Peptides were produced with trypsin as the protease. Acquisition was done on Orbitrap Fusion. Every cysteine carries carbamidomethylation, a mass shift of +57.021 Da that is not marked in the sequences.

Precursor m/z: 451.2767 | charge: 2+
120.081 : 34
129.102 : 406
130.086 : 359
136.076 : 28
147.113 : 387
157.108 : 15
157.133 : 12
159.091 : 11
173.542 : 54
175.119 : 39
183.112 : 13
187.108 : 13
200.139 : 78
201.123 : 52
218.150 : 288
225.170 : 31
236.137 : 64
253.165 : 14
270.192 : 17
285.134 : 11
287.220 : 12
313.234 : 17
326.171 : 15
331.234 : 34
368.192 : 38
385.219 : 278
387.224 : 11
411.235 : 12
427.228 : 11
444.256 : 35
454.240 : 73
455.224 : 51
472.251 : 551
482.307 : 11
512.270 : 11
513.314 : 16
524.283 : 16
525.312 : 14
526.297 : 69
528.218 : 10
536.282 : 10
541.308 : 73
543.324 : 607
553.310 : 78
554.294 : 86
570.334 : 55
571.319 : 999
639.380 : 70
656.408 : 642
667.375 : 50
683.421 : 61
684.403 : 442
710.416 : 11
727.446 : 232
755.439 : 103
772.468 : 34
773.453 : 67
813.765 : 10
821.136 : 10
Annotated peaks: y1 = 147.113, y2 = 218.150, y3 = 331.234, b2 = 270.192, b3 = 385.219, b4 = 472.251, b5 = 571.319, b6 = 684.403, b7 = 755.439, y1-18 = 129.102, y1-17 = 130.086, y2-18 = 200.139, y2-17 = 201.123, b2-17 = 253.165, b3-17 = 368.192, b4-18 = 454.240, b4-17 = 455.224, b5-18 = 553.310, b5-17 = 554.294, b6-17 = 667.375, a4 = 444.256, a5 = 543.324, a6 = 656.408, a7 = 727.446, int(SV) = 187.108
Best match: RLDSVIAK, probability 99%
Mods: none; Monoisotopic mass: 900.5393 Da; Intensity explained: 86%; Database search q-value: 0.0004; Measured neutral mass: 900.539 Da; Order taken from the database: R1-L2